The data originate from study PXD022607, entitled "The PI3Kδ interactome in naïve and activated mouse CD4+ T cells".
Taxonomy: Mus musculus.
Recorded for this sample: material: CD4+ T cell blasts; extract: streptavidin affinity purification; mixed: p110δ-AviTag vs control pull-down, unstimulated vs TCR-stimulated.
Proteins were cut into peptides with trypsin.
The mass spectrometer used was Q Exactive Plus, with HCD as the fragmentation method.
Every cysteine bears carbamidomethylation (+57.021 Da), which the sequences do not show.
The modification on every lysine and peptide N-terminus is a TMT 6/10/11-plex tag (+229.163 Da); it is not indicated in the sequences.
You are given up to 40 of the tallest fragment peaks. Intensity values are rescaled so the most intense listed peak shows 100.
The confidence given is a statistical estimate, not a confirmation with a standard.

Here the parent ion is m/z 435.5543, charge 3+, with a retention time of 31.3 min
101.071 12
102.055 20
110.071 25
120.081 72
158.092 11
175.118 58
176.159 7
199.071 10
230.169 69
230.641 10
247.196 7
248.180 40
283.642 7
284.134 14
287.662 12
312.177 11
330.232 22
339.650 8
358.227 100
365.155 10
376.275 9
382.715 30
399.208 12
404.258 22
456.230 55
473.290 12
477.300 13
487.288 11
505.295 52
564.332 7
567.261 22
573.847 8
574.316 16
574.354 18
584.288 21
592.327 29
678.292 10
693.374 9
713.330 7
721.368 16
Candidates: {"QFSEQGSHR": "very strong, 99%"}
Modified residues: only the fixed ones; Elemental formula: C52[13C]4H86N17[15N]O18; Calculated mass: 1303.6472 Da; Taxon: Mus musculus; Measured neutral mass: 1303.641 Da; Order taken from the database: none
Ion assignments: 101.071 (imm. Q) | 102.055 (imm. E) | 110.071 (imm. H) | 120.081 (imm. F) | 158.092 (y1-NH3) | 175.118 (y1) | 230.169 (cleaved tag) | 283.642 (y5-H2O 2+) | 284.134 (y5-NH3 2+) | 312.177 (y2) | 330.232 (a1) | 358.227 (b1) | 399.208 (y3) | 456.230 (y4) | 477.300 (a2) | 487.288 (b2-H2O) | 505.295 (b2) | 564.332 (a3) | 567.261 (y5-NH3) | 574.316 (b3-H2O) | 584.288 (y5) | 592.327 (b3) | 693.374 (a4) | 713.330 (y6) | 721.368 (b4)